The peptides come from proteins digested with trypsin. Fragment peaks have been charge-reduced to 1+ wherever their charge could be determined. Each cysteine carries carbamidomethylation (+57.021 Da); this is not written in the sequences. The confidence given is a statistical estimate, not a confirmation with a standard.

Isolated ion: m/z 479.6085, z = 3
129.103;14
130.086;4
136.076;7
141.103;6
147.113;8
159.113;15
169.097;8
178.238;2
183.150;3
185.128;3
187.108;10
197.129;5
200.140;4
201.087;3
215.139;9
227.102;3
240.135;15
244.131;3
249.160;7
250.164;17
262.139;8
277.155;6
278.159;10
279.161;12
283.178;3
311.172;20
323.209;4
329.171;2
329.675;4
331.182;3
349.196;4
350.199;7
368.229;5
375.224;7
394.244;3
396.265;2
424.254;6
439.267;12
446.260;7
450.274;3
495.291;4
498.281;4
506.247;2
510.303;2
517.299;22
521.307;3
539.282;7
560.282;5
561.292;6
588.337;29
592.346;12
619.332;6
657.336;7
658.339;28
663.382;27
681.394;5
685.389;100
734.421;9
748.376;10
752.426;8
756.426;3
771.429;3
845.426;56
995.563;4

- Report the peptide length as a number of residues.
  Its length is 15 residues.

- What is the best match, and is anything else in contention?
  EIAKPAAAPAAALDK
Probability correct: 0.99
Close rivals: none

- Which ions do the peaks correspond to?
  y1-H2O: 129.10
y1-NH3: 130.09
int. PA-CO: 141.10
y1: 147.11
int. PA: 169.10
int. IA: 185.13
int. AK: 200.14
a2: 215.14
int. PAA: 240.14
y2-H2O: 244.13
y2: 262.14
int. PAAA: 311.17
int. AKPA: 368.23
y3: 375.22
b4-H2O: 424.25
y4: 446.26
y11²⁺: 498.28
y5: 517.30
b5-H2O: 521.31
int. PAAALD: 539.28
y6: 588.34
b6-H2O: 592.35
b7-H2O: 663.38
b7: 681.39
y7: 685.39
b8-H2O: 734.42
b8: 752.43
y8: 756.43

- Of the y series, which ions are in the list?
  y1, y2, y3, y4, y5, y6, y7, y8 and y11.

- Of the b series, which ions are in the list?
  b7 and b8.

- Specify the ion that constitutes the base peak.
  At m/z 685.389: y7, corresponding to the last 7 residues (PAAALDK), charge 1+.